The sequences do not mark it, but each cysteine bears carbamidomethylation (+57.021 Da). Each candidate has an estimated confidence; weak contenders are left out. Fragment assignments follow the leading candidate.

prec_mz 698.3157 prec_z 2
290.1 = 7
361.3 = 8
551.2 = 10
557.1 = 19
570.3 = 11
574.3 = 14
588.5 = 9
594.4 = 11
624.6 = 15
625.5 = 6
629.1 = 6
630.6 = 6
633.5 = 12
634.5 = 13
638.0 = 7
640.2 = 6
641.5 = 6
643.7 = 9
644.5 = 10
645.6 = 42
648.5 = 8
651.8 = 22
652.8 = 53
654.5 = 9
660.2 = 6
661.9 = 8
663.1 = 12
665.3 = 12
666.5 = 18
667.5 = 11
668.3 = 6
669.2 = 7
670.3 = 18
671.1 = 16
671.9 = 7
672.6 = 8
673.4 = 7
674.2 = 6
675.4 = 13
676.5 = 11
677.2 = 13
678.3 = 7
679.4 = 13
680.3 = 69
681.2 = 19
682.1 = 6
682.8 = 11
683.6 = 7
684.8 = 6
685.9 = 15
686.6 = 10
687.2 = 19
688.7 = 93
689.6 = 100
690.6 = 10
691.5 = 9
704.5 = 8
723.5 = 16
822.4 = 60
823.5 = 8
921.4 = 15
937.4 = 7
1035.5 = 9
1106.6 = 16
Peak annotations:
594.4	y5
723.5	y6
822.4	y7
921.4	y8
1035.5	y9
1106.6	y10
290.1	b2
361.3	b3
574.3	b5
557.1	b5-NH3
689.6	precursor-H2O++
823.5	y7 13C
Putative peptide: CEANVVECSSLK
Match confidence: 99%
Competing matches: none
Formula: C55H94N16O22S2 | Theoretical neutral mass: 1394.6170 Da | Precursor mass error: -0.1 ppm | Share of listed intensity explained: 27% | Organism: Homo sapiens | Order taken from the database: C1-E2, C8-K12

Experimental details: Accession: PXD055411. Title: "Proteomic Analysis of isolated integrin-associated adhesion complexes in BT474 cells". The sample was taken from Homo sapiens. Conditions of this sample: strain: BT474; material: isolated integrin-associated adhesion complexes. Data were collected on LTQ FT. The fragment scans are low resolution (about ±0.5 m/z).